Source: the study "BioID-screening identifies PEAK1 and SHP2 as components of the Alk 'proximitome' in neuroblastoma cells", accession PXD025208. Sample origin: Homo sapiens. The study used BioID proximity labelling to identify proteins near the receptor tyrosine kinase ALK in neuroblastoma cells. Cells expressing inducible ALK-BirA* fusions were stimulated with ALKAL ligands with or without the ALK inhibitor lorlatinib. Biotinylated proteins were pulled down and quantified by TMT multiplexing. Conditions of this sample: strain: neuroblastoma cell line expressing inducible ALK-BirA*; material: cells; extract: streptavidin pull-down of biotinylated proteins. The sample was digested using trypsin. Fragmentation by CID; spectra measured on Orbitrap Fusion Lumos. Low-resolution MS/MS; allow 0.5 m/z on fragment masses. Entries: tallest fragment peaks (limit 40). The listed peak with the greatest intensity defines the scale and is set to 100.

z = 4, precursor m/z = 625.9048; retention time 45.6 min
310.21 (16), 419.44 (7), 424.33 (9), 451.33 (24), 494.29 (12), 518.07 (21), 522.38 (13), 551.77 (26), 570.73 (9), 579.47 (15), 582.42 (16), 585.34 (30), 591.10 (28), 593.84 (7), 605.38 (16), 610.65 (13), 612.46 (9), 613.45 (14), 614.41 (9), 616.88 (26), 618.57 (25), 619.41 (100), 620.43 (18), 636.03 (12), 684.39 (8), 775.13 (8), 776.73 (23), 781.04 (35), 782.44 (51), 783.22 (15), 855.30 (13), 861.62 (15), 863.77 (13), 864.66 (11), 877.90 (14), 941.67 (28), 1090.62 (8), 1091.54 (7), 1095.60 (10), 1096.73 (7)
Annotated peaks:
- y(1), 451.33
- y(2), 522.38
- y(3), 619.41
- y(3)++, 310.21
- b(3)++, 636.03
- b(6)++, 776.73
- b(8)++, 877.90
- b(8)+++, 585.34
- b(9)++, 941.67
- b(11)+++ or b(4)++, 684.39
- y(3) isotope, 620.43
Peptide matches:
1. [+304.2071]-K[+304.2071]TK[+304.2071]PLATTQPAK[+304.2071] [99%]
Mods: a TMTpro tag on the N-terminus, a TMTpro tag on K1, a TMTpro tag on K3 and a TMTpro tag on K12; Calculated monoisotopic mass: 2499.5895 Da; Precursor error: +0.2 ppm; Explained intensity: 39%; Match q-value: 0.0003; Source protein: Microtubule-associated protein 4 (MAP4, P27816); Neutral mass: 2499.590 Da; Order not shown by the fragments: K1-K3, P4-A6